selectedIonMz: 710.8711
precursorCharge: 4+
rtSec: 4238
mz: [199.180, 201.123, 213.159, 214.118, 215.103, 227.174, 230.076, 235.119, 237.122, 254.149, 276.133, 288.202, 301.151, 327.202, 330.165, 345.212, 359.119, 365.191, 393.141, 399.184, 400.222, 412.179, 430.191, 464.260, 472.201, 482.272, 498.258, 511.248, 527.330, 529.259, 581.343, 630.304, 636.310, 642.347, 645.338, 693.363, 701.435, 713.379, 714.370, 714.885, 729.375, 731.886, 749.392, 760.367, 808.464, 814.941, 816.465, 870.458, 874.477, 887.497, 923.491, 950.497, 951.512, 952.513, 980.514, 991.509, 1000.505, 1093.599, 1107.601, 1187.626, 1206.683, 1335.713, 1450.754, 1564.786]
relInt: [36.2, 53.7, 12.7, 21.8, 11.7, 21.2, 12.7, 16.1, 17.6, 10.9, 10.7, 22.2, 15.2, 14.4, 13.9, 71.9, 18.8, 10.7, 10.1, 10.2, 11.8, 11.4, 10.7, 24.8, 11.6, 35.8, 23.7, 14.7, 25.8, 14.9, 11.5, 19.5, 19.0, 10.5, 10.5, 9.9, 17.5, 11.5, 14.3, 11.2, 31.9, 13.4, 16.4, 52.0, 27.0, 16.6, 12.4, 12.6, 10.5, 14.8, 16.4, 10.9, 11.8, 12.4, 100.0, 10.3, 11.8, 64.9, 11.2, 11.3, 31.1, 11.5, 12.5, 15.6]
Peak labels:
- LL-CO internal, 199.180
- b2, 201.123
- VI internal, 213.159
- VN internal, 214.118
- DV internal, 215.103
- LL internal, 227.174
- ND internal, 230.076
- HP internal, 235.119
- SVN internal, 301.151
- y3-H2O, 327.202
- b3, 330.165
- y3, 345.212
- NDE internal, 359.119
- QVH internal, 365.191
- YND internal, 393.141
- b4-H2O, 399.184
- ESVN internal, 430.191
- y4-H2O, 464.260
- NDEL internal, 472.201
- y4, 482.272
- b5-H2O, 498.258
- y5, 581.343
- b6, 630.304
- b7, 729.375
- y7, 808.464
- y8, 923.491
- y9, 980.514
- y10, 1093.599
- y11, 1206.683
- y12, 1335.713
- y13, 1450.754
- y14, 1564.786
Best match: SIESVNVIVATYNDELLGDVQVHPTK - 99%
Modified residues: none
Elemental formula: C125H202N32O43
Monoisotopic mass: 2839.4604 Da
Precursor error: -1.8 ppm
Share of listed intensity explained: 63%
Bonds covered: 15 of 25
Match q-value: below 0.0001
Organism: Phaeodactylum tricornutum
Measured neutral mass: 2839.455 Da

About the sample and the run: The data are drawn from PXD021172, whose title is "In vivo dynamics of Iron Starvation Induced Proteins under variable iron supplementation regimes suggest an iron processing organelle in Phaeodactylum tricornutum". The specimen is from Phaeodactylum tricornutum. Recorded for this sample: material: cells. For digestion, trypsin was used. Source instrument: Q Exactive Plus.